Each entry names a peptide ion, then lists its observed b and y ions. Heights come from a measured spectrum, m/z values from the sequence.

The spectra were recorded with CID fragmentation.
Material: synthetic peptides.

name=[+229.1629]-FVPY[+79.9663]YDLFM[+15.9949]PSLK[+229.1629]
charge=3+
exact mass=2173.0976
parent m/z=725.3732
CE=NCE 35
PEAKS
m/z 337.226, intensità 20 [y4(2+)]
m/z 376.276, intensità 29 [y1]
m/z 377.239, intensità 7 [b1]
m/z 410.744, intensità 21 [y5(2+)]
m/z 476.307, intensità 9 [b2]
m/z 484.278, intensità 11 [y6(2+)]
m/z 489.360, intensità 10 [y2]
m/z 540.820, intensità 7 [y7(2+)]
m/z 573.360, intensità 2 [b3]
m/z 576.392, intensità 9 [y3]
m/z 598.333, intensità 5 [y8(2+)]
m/z 673.445, intensità 100 [y4]
m/z 801.380, intensità 2 [y10(2+)]
m/z 816.389, intensità 4 [b4]
m/z 820.480, intensità 10 [y5]
m/z 849.906, intensità 3 [y11(2+)]
m/z 899.440, intensità 3 [y12(2+)]
m/z 967.548, intensità 1 [y6]
m/z 979.453, intensità 4 [b5]
m/z 1094.480, intensità 11 [b6]
m/z 1207.564, intensità 24 [b7]
m/z 1354.632, intensità 10 [b8]
m/z 1501.668, intensità 7 [b9]

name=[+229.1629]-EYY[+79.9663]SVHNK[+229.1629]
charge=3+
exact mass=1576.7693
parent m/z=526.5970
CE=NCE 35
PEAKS
m/z 245.663, intensità 2 [y2(2+)]
m/z 314.192, intensità 60 [y3(2+)]
m/z 359.213, intensità 9 [b1]
m/z 363.727, intensità 5 [y4(2+)]
m/z 376.276, intensità 40 [y1]
m/z 407.243, intensità 2 [y5(2+)]
m/z 490.319, intensità 100 [y2]
m/z 522.276, intensità 1 [b2]
m/z 544.736, intensità 25 [b6(2+)]
m/z 601.758, intensità 37 [b7(2+)]
m/z 610.289, intensità 21 [y7(2+)]
m/z 627.378, intensità 20 [y3]
m/z 726.446, intensità 2 [y4]
m/z 765.306, intensità 7 [b3]
m/z 813.478, intensità 2 [y5]
m/z 852.338, intensità 13 [b4]
m/z 951.406, intensità 35 [b5]

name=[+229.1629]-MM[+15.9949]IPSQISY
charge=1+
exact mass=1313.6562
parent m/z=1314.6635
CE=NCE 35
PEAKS
m/z 508.246, intensità 31 [b2]
m/z 621.330, intensità 70 [b3]
m/z 694.341, intensità 27 [y6]
m/z 718.383, intensità 2 [b4]
m/z 805.415, intensità 8 [b5]
m/z 807.425, intensità 6 [y7]
m/z 933.474, intensità 62 [b6]
m/z 954.460, intensità 10 [y8]
m/z 1046.558, intensità 100 [b7]
m/z 1133.590, intensità 68 [b8]

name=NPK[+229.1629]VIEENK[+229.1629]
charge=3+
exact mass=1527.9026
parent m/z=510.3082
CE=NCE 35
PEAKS
m/z 212.103, intensità 14 [b2]
m/z 245.663, intensità 2 [y2(2+)]
m/z 285.184, intensità 28 [b3(2+)]
m/z 310.184, intensità 1 [y3(2+)]
m/z 334.718, intensità 75 [b4(2+)]
m/z 374.706, intensità 5 [y4(2+)]
m/z 376.276, intensità 19 [y1]
m/z 391.260, intensità 50 [b5(2+)]
m/z 431.248, intensità 5 [y5(2+)]
m/z 455.782, intensità 50 [b6(2+)]
m/z 480.782, intensità 20 [y6(2+)]
m/z 490.319, intensità 93 [y2]
m/z 520.303, intensità 7 [b7(2+)]
m/z 569.361, intensità 13 [b3]
m/z 577.324, intensità 8 [b8(2+)]
m/z 619.361, intensità 38 [y3]
m/z 659.411, intensità 2 [y7(2+)]
m/z 668.429, intensità 17 [b4]
m/z 707.937, intensità 4 [y8(2+)]
m/z 748.404, intensità 100 [y4]
m/z 781.513, intensità 9 [b5]
m/z 861.488, intensità 30 [y5]
m/z 910.556, intensità 2 [b6]
m/z 960.556, intensità 2 [y6]